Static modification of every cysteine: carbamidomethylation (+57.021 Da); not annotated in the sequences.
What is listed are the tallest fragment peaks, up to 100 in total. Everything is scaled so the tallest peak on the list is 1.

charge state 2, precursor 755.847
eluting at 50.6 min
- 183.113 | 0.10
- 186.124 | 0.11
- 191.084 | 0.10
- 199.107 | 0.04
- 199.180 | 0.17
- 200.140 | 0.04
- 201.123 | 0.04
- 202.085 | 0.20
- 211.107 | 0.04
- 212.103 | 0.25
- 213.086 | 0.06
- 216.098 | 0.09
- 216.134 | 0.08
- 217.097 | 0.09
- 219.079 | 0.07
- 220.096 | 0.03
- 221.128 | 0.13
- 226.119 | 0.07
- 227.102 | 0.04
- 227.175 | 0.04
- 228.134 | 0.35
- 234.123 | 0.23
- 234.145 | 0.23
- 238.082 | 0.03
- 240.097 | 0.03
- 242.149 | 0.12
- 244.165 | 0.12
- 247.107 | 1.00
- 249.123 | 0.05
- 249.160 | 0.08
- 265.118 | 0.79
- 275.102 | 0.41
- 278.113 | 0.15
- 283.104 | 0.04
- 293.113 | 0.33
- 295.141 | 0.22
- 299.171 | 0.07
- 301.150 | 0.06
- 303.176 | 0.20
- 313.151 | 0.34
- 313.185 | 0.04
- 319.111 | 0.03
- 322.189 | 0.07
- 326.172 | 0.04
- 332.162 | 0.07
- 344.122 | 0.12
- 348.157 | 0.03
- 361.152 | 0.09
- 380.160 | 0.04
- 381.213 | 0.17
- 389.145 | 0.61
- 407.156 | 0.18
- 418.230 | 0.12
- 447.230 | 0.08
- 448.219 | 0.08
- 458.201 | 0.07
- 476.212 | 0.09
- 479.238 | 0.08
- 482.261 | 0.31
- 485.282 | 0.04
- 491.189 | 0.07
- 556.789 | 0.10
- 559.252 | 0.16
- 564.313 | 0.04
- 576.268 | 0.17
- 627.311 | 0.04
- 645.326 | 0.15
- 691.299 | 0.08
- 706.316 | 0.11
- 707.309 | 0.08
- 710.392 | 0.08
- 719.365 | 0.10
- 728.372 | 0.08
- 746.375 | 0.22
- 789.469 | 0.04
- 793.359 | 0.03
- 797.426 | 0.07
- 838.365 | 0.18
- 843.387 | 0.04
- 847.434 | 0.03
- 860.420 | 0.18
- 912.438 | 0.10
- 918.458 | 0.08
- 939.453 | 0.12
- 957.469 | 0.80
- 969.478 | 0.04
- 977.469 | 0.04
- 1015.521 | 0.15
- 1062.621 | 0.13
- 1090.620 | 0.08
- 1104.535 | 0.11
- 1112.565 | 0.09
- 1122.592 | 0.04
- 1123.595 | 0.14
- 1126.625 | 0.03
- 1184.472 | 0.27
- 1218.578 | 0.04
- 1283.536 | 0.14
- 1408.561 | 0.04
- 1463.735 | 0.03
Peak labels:
- y8, 957.47
- a2, 265.12
- b3-H2O, 389.15
- b2-H2O, 275.10
- int. PNT, 313.15
- b2, 293.11
- y4, 482.26
- y2, 234.15
- int. PNT-H2O, 295.14
- y6, 746.38
- y7, 860.42
- b3, 407.16
- y3, 381.21
- y5, 645.33
- y8-H2O, 939.45
- y9, 1104.54
- int. PNTY, 476.21
- y8^2, 479.24
- y2-H2O, 216.13
- y7-NH3, 843.39
- y5-H2O, 627.31
- y10, 1218.58
Possible sequences:
* EYNFPNTYTFSK, probability 0.99
Modifications: none
Explained intensity: 41%
Protein match: Fatty acyl-CoA reductase (LMXM_24_1640, E9AX09)
Location: 216-227
Organism: Leishmania mexicana
Measured neutral mass: 1509.679 Da
Another precursor seems to contribute: M(+15.99)AIELDRPLVPPAQTVTDGAR (3+), giving b2 219.08, y3 303.18, b3 332.16, y7 719.37, y9 918.46, y10 1015.52, y11 1112.57

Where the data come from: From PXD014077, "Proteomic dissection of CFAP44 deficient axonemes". The sample is from Leishmania mexicana MHOM/GT/2001/U1103. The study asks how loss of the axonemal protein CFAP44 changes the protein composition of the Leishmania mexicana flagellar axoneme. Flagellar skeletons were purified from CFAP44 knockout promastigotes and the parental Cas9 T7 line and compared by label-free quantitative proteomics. Conditions of this sample: strain: MHOM/GT/2001/U1103 Cas9 T7; material: flagellar skeletons (axonemes) of promastigotes; genotype: parental (Cas9 T7); extract: detergent- and salt-insoluble flagellar skeleton fraction. The proteins had been digested by trypsin. The measurements used Q Exactive as the mass spectrometer and HCD for fragmentation.